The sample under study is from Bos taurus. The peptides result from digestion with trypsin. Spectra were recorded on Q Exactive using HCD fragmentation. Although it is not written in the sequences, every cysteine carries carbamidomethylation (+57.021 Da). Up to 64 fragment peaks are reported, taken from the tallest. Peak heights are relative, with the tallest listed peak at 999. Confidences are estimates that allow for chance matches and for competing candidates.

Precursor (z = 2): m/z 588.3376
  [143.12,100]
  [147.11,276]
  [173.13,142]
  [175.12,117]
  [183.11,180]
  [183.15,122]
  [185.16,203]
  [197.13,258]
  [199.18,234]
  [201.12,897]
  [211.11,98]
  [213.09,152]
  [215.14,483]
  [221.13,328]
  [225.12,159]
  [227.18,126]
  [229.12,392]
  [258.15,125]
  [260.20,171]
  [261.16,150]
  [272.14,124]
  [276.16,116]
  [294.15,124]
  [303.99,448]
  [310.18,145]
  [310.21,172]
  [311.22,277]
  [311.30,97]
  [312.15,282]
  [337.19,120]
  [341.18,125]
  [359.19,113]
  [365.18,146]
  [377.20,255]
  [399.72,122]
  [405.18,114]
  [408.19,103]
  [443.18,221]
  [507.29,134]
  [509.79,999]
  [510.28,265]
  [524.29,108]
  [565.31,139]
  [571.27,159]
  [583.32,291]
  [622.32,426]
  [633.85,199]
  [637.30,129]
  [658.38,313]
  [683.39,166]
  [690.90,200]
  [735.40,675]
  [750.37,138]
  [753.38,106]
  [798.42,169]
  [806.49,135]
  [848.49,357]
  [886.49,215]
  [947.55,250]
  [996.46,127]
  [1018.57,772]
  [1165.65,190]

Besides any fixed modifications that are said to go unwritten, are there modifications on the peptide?
No, none.

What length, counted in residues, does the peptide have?
Residue count: 11.

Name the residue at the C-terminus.
Lysine, written K.

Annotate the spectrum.
ion	m/z
y1	147.11
y5	507.29
y6	622.32
y7	735.40
y8	848.49
y9	947.55
b2	229.12
b2-H2O	211.11
b3-H2O	310.18
a2	201.12
int DFAA	405.18

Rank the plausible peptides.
{"EVVLLDFAAAK": 0.99}

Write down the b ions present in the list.
b2.